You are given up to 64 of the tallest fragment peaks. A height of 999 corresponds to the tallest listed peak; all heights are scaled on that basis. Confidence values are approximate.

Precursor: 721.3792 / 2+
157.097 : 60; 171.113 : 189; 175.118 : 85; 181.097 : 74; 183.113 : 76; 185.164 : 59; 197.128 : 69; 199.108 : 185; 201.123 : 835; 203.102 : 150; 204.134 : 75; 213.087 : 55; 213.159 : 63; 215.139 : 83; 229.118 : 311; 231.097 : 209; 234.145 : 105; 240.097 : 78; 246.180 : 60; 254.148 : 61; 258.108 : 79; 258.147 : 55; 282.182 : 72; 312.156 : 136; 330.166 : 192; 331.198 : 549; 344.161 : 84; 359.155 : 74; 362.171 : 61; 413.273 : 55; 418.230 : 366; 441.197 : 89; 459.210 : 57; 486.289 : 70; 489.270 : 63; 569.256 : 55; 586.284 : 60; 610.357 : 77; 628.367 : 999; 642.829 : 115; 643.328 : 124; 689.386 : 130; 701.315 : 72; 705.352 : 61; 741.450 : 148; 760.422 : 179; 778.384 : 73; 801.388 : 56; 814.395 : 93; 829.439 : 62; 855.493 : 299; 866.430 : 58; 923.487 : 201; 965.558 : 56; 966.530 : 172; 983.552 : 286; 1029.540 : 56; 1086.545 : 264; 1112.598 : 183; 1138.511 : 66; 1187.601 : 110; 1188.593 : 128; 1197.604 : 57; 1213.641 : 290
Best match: DITEQNLPLSPSK
Reliability: 99%
PTMs: none
Elemental formula: C62H104N16O23
Calculated monoisotopic mass: 1440.7460 Da
Mass error: -1.5 ppm
Share of listed intensity explained: 65%
Source protein: PSP1 C-terminal domain-containing protein (aq_1527, O67487)
Protein's organism: Aquifex aeolicus
Neutral mass: 1440.744 Da
Order not fixed by the main ion series: D1-I2, P8-L9, S12-K13
Fragment ions: 197.128 int(IT-H2O), 201.123 a2, 203.102 int(TE-CO), 213.087 int(TE-H2O), 215.139 int(IT), 229.118 b2, 231.097 int(TE), 234.145 y2, 240.097 int(EQ-H2O), 258.108 int(EQ), 312.156 b3-H2O, 330.166 b3, 331.198 y3, 359.155 int(TEQ), 418.230 y4, 441.197 b4-H2O, 459.210 b4, 569.256 b5-H2O, 610.357 y6-H2O, 628.367 y6, 701.315 b6, 741.450 y7, 814.395 b7, 855.493 y8, 966.530 y9-NH3, 983.552 y9, 1112.598 y10, 1213.641 y11

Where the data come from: The sample derives from Aquifex aeolicus. Experimental condition: strain: VF5; material: cells; medium: SME mineral medium with thiosulfate under H2/CO2; time: late exponential phase; extract: total protein extract (5% SDS), S-Trap digestion. Proteolysis: trypsin. Run on Q Exactive, fragmented with HCD.